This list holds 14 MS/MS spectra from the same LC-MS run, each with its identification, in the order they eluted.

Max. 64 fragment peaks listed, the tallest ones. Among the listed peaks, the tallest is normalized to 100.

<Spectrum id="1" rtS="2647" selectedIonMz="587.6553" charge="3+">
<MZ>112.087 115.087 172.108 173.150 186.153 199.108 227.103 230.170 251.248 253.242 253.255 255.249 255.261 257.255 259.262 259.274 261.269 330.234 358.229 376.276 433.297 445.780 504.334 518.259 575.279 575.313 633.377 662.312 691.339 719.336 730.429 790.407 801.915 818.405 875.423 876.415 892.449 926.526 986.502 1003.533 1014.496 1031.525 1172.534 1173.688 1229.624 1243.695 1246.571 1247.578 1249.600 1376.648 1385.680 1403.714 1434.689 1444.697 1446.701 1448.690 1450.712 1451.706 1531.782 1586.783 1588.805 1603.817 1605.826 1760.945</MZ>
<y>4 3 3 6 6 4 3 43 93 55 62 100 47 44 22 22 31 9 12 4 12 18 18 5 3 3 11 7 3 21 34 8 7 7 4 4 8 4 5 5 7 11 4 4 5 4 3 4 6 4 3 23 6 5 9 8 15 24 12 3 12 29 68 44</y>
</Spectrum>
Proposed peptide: [TMT6plex]-QC[Carbamidomethyl]GSGVGRPEAGK[TMT6plex]
Confidence: very strong, 99%
Fragment annotation:
376.276  y1
433.297  y2
504.334  y3
633.377  y4
730.429  y5
1243.695  y11
1403.714  y12
358.229  b1
518.259  b2
575.279  b3
662.312  b4
719.336  b5
818.405  b6
875.423  b7
1031.525  b8
1385.680  b12
926.526  y7-NH3
1014.496  b8-NH3
330.234  a1
691.339  a5
790.407  a6
1003.533  a8
1760.945  parent
112.087  R-NH3 immonium
230.170  cleaved tag

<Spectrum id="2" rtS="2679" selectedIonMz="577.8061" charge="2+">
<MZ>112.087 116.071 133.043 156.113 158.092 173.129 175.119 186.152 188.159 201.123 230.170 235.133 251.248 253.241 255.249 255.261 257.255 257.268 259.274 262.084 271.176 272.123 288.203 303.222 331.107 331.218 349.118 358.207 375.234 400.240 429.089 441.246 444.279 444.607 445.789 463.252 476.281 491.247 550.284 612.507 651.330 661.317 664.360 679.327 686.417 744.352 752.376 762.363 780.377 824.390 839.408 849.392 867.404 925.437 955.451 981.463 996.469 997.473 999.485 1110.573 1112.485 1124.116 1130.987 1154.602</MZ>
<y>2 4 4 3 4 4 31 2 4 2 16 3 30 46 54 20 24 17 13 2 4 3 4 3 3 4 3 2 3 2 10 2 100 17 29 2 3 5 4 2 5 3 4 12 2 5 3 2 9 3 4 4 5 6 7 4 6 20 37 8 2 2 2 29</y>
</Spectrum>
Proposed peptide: [TMT6plex]-TC[Carbamidomethyl]STTSLR
Confidence: very strong, 99%
Fragment annotation:
175.119  y1
288.203  y2
375.234  y3
476.281  y4
664.360  y6
824.390  y7
331.218  b1
491.247  b2
679.327  b4
780.377  b5
867.404  b6
158.092  y1-NH3
271.176  y2-NH3
358.207  y3-NH3
661.317  b4-H2O
762.363  b5-H2O
849.392  b6-H2O
303.222  a1
463.252  a2
550.284  a3
651.330  a4
752.376  a5
839.408  a6
1154.602  parent
112.087  R-NH3 immonium
133.043  C(cam) immonium
230.170  cleaved tag

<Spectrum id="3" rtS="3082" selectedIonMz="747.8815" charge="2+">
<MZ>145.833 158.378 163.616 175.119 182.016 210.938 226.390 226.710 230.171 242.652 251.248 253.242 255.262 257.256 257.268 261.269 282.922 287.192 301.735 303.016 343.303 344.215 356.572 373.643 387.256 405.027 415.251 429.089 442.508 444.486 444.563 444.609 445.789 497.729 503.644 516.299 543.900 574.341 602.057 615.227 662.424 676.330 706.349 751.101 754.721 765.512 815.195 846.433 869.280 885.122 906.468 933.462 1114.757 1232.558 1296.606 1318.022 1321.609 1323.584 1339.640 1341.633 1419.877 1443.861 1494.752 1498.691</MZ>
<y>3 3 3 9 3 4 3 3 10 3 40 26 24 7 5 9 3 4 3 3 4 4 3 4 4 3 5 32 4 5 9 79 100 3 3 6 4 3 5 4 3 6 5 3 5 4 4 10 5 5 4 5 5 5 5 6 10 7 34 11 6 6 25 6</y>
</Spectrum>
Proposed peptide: [TMT6plex]-GGATC[Carbamidomethyl]LGSASQTR
Confidence: strong, 90%
Fragment annotation:
175.119  y1
706.349  y7
287.192  b1
344.215  b2
415.251  b3
516.299  b4
676.330  b5
846.433  b7
933.462  b8
387.256  a3
1494.752  parent
230.171  cleaved tag

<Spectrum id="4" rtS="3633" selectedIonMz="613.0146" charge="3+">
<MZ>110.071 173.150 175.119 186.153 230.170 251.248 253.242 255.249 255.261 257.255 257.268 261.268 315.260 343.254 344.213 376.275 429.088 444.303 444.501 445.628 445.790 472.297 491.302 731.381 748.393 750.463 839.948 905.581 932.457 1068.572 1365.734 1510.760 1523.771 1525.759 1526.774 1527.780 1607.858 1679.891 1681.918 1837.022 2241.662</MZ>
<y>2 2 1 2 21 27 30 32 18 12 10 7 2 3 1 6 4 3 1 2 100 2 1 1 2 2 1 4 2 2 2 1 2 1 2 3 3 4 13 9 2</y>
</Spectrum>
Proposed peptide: [TMT6plex]-LEGSSNDGK[TMT6plex]DK[TMT6plex]
Confidence: strong, 90%
Fragment annotation:
376.275  y1
491.302  y2
905.581  y4
1365.734  y9
343.254  b1
472.297  b2
932.457  b7
731.381  b10 2+
315.260  a1
444.303  a2
1837.022  parent
230.170  cleaved tag

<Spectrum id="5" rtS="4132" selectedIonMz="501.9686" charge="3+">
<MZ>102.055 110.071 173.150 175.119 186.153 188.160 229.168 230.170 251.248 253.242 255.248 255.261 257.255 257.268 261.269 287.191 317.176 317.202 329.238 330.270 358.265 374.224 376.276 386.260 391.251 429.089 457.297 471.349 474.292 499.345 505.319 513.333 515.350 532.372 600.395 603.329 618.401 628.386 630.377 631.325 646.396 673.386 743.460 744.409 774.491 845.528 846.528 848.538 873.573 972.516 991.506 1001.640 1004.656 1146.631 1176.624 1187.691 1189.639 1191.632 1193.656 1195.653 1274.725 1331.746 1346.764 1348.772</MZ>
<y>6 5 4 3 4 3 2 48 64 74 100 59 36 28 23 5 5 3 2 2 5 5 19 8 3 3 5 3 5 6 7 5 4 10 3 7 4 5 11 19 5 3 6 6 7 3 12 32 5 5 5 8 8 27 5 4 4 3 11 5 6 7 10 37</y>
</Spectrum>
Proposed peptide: [TMT6plex]-SGQELLDRK[TMT6plex]
Confidence: strong, 90%
Fragment annotation:
376.276  y1
532.372  y2
873.573  y5
1187.691  y8
317.202  b1
374.224  b2
631.325  b4
744.409  b5
972.516  b7
358.265  y1-H2O
515.350  y2-NH3
630.377  y3-NH3
743.460  y4-NH3
474.292  a3
603.329  a4
102.055  E immonium
230.170  cleaved tag

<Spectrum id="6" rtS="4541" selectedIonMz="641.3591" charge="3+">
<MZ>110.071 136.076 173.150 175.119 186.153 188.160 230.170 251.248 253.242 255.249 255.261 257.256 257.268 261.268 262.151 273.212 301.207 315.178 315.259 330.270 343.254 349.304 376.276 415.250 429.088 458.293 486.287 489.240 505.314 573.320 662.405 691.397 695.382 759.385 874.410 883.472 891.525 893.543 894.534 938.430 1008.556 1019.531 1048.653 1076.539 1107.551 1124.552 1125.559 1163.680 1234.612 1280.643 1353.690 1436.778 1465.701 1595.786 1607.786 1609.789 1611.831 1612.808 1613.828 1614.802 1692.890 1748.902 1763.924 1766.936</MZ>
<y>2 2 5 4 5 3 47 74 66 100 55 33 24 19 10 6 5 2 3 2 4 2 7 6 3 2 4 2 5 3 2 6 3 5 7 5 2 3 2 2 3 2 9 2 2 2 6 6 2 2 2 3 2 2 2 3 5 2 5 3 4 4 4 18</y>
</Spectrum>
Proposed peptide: [TMT6plex]-ANASADDK[TMT6plex]WEK[TMT6plex]
Confidence: strong, 90%
Fragment annotation:
376.276  y1
505.314  y2
691.397  y3
1048.653  y4
1163.680  y5
1436.778  y8
301.207  b1
415.250  b2
486.287  b3
573.320  b4
759.385  b6
874.410  b7
273.212  a1
458.293  a3
230.170  cleaved tag

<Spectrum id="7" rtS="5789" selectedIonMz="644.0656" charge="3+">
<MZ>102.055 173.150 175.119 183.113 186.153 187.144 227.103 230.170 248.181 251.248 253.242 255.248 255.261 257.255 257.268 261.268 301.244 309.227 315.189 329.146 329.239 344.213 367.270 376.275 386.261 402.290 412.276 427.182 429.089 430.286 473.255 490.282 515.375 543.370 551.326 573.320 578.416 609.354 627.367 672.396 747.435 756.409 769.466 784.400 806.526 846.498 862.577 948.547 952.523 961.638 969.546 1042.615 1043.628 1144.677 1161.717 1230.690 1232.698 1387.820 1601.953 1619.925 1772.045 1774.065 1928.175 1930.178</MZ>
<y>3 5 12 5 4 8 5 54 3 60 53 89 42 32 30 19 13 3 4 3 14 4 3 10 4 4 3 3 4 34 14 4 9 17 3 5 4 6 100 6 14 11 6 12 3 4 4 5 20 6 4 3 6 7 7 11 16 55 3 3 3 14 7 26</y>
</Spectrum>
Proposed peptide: [TMT6plex]-VTIPEAEVEK[TMT6plex]K[TMT6plex]
Confidence: very strong, 99%
Fragment annotation:
376.275  y1
367.270  y2 2+
862.577  y3
961.638  y4
1161.717  y6
1387.820  y8
1601.953  y10
329.239  b1
430.286  b2
543.370  b3
769.466  b5
969.546  b7
412.276  b2-H2O
301.244  a1
402.290  a2
515.375  a3
1930.178  parent
427.182  int. PEAE
102.055  E immonium
230.170  cleaved tag

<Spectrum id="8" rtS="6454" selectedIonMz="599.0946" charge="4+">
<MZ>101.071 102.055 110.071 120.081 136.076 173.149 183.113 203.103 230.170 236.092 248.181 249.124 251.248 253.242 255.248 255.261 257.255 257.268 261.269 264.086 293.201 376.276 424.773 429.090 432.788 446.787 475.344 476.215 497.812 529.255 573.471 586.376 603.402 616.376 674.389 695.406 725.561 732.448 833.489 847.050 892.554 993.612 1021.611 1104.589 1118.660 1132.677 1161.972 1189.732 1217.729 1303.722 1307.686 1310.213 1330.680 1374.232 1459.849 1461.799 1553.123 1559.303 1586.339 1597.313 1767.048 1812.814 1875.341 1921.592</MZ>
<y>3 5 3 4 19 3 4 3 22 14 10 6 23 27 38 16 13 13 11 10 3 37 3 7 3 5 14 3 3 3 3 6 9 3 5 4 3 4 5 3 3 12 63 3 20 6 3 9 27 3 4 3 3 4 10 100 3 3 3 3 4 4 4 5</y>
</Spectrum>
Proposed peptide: [TMT6plex]-FK[TMT6plex]GTEPVEDVTEQVK[TMT6plex]
Confidence: very strong, 99%
Fragment annotation:
376.276  y1
475.344  y2
603.402  y3
732.448  y4
833.489  y5
446.787  b4 2+
1021.611  b5
1118.660  b6
1217.729  b7
1461.799  b9
586.376  y3-NH3
993.612  a5
1189.732  a7
101.071  Q immonium
102.055  E immonium
120.081  F immonium
230.170  cleaved tag

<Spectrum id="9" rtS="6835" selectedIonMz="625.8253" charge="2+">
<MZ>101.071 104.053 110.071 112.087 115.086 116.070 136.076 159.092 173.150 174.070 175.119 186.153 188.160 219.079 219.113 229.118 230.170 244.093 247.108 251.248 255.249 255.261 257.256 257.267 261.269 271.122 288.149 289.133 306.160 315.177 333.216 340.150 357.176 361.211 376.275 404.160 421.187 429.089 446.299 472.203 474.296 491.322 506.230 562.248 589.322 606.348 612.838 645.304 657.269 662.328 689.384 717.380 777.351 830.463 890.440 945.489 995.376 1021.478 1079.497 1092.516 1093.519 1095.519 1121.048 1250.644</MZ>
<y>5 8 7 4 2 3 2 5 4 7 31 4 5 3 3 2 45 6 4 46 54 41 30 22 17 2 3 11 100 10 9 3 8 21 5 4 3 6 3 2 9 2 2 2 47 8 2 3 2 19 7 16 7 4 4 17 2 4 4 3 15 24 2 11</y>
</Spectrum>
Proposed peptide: [TMT6plex]-MLDQLDMR
Confidence: very strong, 99%
Fragment annotation:
175.119  y1
306.160  y2
421.187  y3
662.328  y5
777.351  y6
890.440  y7
361.211  b1
474.296  b2
589.322  b3
717.380  b4
830.463  b5
945.489  b6
288.149  y2-H2O
289.133  y2-NH3
404.160  y3-NH3
645.304  y5-NH3
333.216  a1
446.299  a2
689.384  a4
1250.644  parent
229.118  int. LD
244.093  int. DQ
357.176  int. LDQ
472.203  int. DQLD
101.071  Q immonium
104.053  M immonium
112.087  R-NH3 immonium
230.170  cleaved tag

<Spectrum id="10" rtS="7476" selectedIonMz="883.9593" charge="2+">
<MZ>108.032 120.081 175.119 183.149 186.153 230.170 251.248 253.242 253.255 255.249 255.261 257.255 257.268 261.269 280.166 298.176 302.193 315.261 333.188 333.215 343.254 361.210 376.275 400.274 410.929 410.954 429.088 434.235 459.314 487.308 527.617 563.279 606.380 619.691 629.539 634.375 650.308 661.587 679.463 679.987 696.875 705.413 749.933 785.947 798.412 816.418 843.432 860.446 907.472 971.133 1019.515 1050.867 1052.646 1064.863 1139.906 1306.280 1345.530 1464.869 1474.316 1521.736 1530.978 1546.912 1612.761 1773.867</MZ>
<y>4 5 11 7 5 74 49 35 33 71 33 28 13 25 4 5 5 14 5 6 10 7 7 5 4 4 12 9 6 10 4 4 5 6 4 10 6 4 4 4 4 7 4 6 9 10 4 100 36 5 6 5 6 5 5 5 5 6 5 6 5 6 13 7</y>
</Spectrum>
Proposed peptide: [TMT6plex]-LGSFASDPLSETGTR
Confidence: very strong, 99%
Fragment annotation:
175.119  y1
333.188  y3
434.235  y4
563.279  y5
650.308  y6
860.446  y8
343.254  b1
400.274  b2
487.308  b3
634.375  b4
705.413  b5
907.472  b7
315.261  a1
459.314  a3
606.380  a4
280.166  int. PLS-H2O
298.176  int. PLS
120.081  F immonium
230.170  cleaved tag

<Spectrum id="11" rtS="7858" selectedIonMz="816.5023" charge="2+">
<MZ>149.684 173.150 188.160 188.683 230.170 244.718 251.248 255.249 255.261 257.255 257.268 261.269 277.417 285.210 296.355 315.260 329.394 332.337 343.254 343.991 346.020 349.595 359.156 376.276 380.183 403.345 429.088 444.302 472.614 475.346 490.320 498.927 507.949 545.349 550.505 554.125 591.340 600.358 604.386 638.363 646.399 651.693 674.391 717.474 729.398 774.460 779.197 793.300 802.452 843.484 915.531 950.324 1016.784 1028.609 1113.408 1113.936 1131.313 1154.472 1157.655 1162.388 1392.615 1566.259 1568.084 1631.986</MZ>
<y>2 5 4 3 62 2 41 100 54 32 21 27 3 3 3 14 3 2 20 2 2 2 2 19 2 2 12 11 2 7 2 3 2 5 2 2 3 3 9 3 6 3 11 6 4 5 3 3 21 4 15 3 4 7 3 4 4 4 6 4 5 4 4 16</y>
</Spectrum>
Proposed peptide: [TMT6plex]-LTTEQLLEVK[TMT6plex]
Confidence: very strong, 99%
Fragment annotation:
376.276  y1
475.346  y2
604.386  y3
717.474  y4
343.254  b1
444.302  b2
545.349  b3
674.391  b4
802.452  b5
915.531  b6
1028.609  b7
1157.655  b8
315.260  a1
646.399  a4
774.460  a5
359.156  int. TEQ
230.170  cleaved tag

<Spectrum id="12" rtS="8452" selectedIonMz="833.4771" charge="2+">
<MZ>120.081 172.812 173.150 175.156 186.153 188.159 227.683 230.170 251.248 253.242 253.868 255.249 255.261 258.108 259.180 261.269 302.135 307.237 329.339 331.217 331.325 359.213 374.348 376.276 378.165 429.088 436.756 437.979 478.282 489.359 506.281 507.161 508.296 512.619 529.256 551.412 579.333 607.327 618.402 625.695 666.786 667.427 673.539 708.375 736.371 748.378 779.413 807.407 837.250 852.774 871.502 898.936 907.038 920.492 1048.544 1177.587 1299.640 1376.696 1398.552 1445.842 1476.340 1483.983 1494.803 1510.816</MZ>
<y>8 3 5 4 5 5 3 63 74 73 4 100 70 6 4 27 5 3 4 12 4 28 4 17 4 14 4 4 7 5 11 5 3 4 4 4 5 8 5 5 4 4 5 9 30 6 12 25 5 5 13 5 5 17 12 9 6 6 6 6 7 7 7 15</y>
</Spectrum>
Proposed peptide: [TMT6plex]-EFTEALQELK[TMT6plex]
Confidence: very strong, 99%
Fragment annotation:
376.276  y1
489.359  y2
618.402  y3
359.213  b1
506.281  b2
607.327  b3
736.371  b4
807.407  b5
920.492  b6
1048.544  b7
1177.587  b8
331.217  a1
478.282  a2
579.333  a3
708.375  a4
779.413  a5
302.135  int. TEA
378.165  int. FTE
120.081  F immonium
230.170  cleaved tag

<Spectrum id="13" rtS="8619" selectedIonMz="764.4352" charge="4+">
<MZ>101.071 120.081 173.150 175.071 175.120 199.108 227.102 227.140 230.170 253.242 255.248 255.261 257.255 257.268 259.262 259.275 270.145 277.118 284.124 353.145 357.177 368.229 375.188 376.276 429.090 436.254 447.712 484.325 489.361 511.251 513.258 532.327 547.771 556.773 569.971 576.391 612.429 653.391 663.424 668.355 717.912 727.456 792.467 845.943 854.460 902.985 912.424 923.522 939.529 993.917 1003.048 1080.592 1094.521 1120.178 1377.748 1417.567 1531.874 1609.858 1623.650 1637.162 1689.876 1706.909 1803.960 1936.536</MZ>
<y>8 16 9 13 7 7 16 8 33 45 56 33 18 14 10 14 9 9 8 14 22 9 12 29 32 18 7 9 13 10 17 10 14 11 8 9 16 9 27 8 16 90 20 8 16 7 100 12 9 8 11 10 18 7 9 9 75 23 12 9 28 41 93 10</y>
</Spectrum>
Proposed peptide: [TMT6plex]-IIGVDPEGSILAEPEEINK[TMT6plex]TDK[TMT6plex]
Confidence: strong, 90%
Fragment annotation:
376.276  y1
532.327  y5 2+
653.391  y7 2+
717.912  y8 2+
1531.874  y9
612.429  b4
727.456  b5
230.170  cleaved tag
Probable co-eluting peptide: [TMT6plex]-AHTEEDLSQLFESSLK[TMT6plex] (3+), giving y2 489.361, y3 576.391, y4 663.424, b4 668.355, y5 792.467, b6 912.424, y6 939.529

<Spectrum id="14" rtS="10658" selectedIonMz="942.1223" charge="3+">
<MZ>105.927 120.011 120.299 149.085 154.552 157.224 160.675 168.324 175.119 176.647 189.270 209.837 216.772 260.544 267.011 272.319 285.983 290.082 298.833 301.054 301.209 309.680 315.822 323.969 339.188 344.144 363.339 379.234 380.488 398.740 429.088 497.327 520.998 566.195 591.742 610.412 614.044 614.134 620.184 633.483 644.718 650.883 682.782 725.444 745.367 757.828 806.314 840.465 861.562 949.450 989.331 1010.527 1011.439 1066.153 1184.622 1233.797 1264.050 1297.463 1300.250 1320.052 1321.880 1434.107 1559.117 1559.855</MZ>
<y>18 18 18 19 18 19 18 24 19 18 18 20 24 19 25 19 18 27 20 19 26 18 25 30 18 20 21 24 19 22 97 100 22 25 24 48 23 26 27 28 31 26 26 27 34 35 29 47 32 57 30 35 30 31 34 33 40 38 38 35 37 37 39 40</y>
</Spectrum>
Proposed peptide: [TMT6plex]-APVLDDSTVSQLC[Carbamidomethyl]EMGFPLEAC[Carbamidomethyl]R
Confidence: strong, 90%
Fragment annotation:
175.119  y1
745.367  y6
949.450  y8
301.209  b1
497.327  b3
610.412  b4
725.444  b5
840.465  b6
1010.527  b8-H2O
344.144  int. LDD

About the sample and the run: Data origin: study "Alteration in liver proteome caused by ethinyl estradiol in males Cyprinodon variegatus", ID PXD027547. The sample analysed here came from Cyprinodon variegatus. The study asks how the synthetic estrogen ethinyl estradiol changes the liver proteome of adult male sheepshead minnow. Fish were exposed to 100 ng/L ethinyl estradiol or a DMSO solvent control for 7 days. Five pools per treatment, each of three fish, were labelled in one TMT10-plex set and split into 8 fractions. Sample conditions: run type: fraction series; material: liver; sex: male; TMT mix: 5 ethinyl estradiol 100 ng/L pools and 5 solvent control (DMSO) pools; time: 7 days exposure. The proteins underwent trypsin digestion. Acquired on LTQ Orbitrap Elite.